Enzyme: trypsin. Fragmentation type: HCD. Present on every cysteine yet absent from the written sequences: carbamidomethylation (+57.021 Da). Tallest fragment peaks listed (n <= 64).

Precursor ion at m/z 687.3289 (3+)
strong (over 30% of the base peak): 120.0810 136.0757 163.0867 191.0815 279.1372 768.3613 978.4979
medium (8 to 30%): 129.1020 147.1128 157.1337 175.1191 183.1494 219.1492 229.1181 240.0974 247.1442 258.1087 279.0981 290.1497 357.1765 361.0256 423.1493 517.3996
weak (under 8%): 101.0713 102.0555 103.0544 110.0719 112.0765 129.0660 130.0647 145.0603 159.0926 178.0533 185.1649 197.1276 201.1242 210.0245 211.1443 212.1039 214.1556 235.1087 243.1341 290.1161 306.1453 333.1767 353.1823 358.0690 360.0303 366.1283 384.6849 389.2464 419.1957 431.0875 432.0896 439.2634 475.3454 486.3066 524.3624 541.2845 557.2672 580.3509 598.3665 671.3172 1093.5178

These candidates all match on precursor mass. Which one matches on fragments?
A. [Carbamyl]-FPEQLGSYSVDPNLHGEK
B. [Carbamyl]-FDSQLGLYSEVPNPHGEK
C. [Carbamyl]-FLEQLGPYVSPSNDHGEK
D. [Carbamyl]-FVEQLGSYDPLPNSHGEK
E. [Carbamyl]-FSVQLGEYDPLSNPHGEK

Answer: D

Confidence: almost certain
Peaks accounted for:
ion	m/z
y1	147.1128
y3	333.1767
y5	557.2672
y5^2+	279.1372
y7	768.3613
y7^2+	384.6849
y9	978.4979
y10	1093.5178
b1	191.0815
b2	290.1497
b3	419.1957
y1-H2O	129.1020
a1	163.0867
int. GS	145.0603
int. PL-CO	183.1494
int. VE-CO	201.1242
int. PL	211.1443
int. PN	212.1039
int. VE	229.1181
int. EQ-H2O	240.0974
int. EQ	258.1087
int. YD	279.0981
int. VEQ	357.1765
int. SYD	366.1283
int. GSYD	423.1493
imm Q	101.0713
imm E	102.0555
imm H	110.0719
imm F	120.0810
imm Y	136.0757